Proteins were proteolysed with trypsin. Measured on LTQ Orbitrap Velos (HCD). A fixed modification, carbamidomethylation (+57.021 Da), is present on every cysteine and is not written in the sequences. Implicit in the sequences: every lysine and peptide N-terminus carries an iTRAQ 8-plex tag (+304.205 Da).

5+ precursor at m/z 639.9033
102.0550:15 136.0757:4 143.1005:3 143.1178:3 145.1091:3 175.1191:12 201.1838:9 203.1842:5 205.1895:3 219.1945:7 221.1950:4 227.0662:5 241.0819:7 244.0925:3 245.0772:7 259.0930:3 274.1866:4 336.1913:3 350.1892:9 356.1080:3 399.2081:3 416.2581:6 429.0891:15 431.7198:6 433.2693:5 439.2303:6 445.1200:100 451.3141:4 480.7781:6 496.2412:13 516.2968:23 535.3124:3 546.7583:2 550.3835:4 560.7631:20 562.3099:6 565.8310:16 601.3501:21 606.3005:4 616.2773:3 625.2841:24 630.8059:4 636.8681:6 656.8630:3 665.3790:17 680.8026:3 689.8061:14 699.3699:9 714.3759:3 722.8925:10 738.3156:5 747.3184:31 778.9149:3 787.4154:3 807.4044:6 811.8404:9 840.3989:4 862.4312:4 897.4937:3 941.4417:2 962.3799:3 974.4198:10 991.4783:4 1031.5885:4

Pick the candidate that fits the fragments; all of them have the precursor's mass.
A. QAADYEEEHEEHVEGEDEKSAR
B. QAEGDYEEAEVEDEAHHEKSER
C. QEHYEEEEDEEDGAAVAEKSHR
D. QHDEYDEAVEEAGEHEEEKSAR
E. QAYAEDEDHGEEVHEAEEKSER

It's C: QEHYEEEEDEEDGAAVAEKSHR. Ion matches (b and y): 3 for A, 2 for B, 26 for C, 3 for D and 2 for E.

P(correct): 99%
Peak annotations: immonium E (102.0550); immonium Y (136.0757); y1 (175.1191); int ED-H2O (227.0662); int EE-H2O (241.0819); int DGA (244.0925); int ED (245.0772); int EE (259.0930); b3 2+ (350.1892); y3 (399.2081); y4 2+ (416.2581); b4 2+ (431.7198); b1 (433.2693); y5 2+ (480.7781); b5 2+ (496.2412); y6 2+ (516.2968); b6 2+ (560.7631); b2 (562.3099); y7 2+ (565.8310); y8 2+ (601.3501); b7-H2O 2+ (616.2773); b7 2+ (625.2841); y9 2+ (636.8681); y10-NH3 2+ (656.8630); y10 2+ (665.3790); b8-H2O 2+ (680.8026); b8 2+ (689.8061); b3 (699.3699); y11-NH3 2+ (714.3759); y11 2+ (722.8925); b9-H2O 2+ (738.3156); b9 2+ (747.3184); y12 2+ (787.4154); b10 2+ (811.8404); b4 (862.4312); b13 2+ (962.3799); b5 (991.4783); y6 (1031.5885)